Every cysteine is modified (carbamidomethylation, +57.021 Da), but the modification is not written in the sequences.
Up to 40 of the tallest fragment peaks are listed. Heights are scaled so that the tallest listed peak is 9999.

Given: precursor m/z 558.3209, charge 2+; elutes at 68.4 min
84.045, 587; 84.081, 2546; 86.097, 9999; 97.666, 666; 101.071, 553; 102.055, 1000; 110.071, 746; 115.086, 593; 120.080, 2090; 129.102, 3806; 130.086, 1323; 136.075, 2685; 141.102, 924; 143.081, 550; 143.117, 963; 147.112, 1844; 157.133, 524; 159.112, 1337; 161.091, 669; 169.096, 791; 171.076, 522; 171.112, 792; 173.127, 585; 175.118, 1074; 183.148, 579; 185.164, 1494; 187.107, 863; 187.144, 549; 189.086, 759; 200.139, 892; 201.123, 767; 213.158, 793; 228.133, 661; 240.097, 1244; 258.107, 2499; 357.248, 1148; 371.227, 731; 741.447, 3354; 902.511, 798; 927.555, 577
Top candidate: STSVPLSSPLK (confidence 0.65)
Annotated peaks:
* 84.08 = imm. K-NH3
* 86.10 = imm. L/I
* 129.10 = y1-H2O
* 130.09 = y1-NH3
* 147.11 = y1
* 159.11 = int(SV-CO)
* 161.09 = a2
* 169.10 = int(SV-H2O)
* 171.08 = b2-H2O
* 173.13 = int(LS-CO)
* 187.11 = int(SV)
* 189.09 = b2
* 201.12 = int(LS)
* 258.11 = b3-H2O
* 357.25 = y3
* 371.23 = y7^2
* 741.45 = y7
* 927.56 = y9

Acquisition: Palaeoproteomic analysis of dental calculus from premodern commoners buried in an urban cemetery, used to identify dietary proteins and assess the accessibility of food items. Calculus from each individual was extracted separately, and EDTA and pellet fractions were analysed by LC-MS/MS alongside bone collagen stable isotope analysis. Sample conditions: organism: Homo sapiens; material: dental calculus (archaeological). The proteins were cleaved with trypsin. Instrument and fragmentation method: Q Exactive Plus, HCD.